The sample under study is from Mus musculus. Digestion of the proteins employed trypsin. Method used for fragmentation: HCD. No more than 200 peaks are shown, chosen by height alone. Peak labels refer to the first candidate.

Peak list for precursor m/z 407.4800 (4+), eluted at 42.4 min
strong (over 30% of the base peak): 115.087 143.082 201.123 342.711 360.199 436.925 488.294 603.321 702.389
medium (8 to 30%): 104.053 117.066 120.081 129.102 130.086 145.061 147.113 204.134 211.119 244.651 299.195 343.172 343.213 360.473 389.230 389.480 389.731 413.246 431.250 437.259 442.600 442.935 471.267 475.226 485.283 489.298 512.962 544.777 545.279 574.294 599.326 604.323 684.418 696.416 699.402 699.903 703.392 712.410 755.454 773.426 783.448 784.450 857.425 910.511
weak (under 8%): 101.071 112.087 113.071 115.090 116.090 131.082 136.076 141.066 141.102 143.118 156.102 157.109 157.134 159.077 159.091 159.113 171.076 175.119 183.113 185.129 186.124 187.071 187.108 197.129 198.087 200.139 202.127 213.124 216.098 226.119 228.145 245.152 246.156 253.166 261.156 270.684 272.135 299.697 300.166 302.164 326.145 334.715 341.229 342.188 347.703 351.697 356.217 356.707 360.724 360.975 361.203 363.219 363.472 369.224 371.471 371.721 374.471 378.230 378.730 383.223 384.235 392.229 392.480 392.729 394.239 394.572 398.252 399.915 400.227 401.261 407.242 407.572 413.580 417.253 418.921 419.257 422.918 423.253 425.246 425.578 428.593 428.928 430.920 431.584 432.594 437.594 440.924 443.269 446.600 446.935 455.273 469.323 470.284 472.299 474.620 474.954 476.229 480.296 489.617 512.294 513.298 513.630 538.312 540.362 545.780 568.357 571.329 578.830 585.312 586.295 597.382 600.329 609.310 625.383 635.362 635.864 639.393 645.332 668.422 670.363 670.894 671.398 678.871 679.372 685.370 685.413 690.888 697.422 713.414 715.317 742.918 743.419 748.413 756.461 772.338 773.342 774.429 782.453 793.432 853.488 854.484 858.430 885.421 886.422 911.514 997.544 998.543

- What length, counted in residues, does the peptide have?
  Residue count: 16.

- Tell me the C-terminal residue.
  K, lysine.

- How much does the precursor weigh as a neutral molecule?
  1625.891 Da; that is (m/z − 1.00728) times 4.

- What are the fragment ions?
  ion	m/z
immonium R-NH3	112.087
a2	115.087
a2 M+1	116.090
y1-H2O	129.102
y1-NH3	130.086
y2++	131.082
b2	143.082
y1	147.113
internal ASG-H2O	198.087
internal ASG	216.098
y4++	244.651
y4++ M+1	245.152
y2	261.156
y5++	302.164
internal ALR	341.229
internal ARN	342.188
internal DAR	343.172
y6++	351.697
internal LRN	384.235
internal GALR	398.252
y3-NH3	400.227
y3	417.253
internal ALRN	455.273
y4-H2O	470.284
y4-NH3	471.267
y4	488.294
y4 M+1	489.298
y10++	578.830
y5-H2O	585.312
y5-NH3	586.295
y5	603.321
y5 M+1	604.323
y12++	670.894
y12++ M+1	671.398
y13-NH3++	690.888
y13++	699.402
y13++ M+1	699.903
y6	702.389
y6 M+1	703.392
y14++	742.918
y14++ M+1	743.419
y7	773.426
y7 M+1	774.429

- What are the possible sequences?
  AASGALRNLAVDARNK
Assignment confidence: confident, 99%

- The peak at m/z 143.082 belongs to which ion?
  m/z 143.082 represents b2, namely the first 2 residues (AA), charge 1+.

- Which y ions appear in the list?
  y1, y2, y3, y4, y5, y6, y7, y10, y12, y13 and y14.